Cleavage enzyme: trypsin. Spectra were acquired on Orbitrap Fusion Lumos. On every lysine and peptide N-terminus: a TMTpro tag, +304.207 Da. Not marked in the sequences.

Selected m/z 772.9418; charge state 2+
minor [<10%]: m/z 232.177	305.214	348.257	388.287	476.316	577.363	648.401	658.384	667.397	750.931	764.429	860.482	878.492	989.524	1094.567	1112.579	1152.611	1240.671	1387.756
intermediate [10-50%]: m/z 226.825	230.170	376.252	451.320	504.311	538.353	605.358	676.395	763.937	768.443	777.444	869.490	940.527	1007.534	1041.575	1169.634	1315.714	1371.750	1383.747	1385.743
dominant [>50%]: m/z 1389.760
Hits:
1. AQTATTESK [high, 99%]
Modified residues: only the fixed ones
Molecular formula: C53[13C]14H115N13[15N]4O23
Calculated mass: 1543.8703 Da
Bonds covered: 8 of 8
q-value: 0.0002
Measured neutral mass: 1543.869 Da
Fragment assignments: 305.214 (tag ion) | 348.257 (a(1)) | 376.252 (b(1)) | 451.320 (y(1)) | 476.316 (a(2)) | 504.311 (b(2)) | 538.353 (y(2)) | 577.363 (a(3)) | 605.358 (b(3)) | 648.401 (a(4)) | 658.384 (b(4)-H2O) | 667.397 (y(3)) | 676.395 (b(4)) | 763.937 (precursor-H2O^2) | 764.429 (precursor-NH3^2) | 768.443 (y(4)) | 777.444 (b(5)) | 860.482 (b(6)-H2O) | 869.490 (y(5)) | 878.492 (b(6)) | 940.527 (y(6)) | 989.524 (b(7)-H2O) | 1007.534 (b(7)) | 1041.575 (y(7)) | 1094.567 (b(8)) | 1152.611 (y(8)-NH3) | 1169.634 (y(8))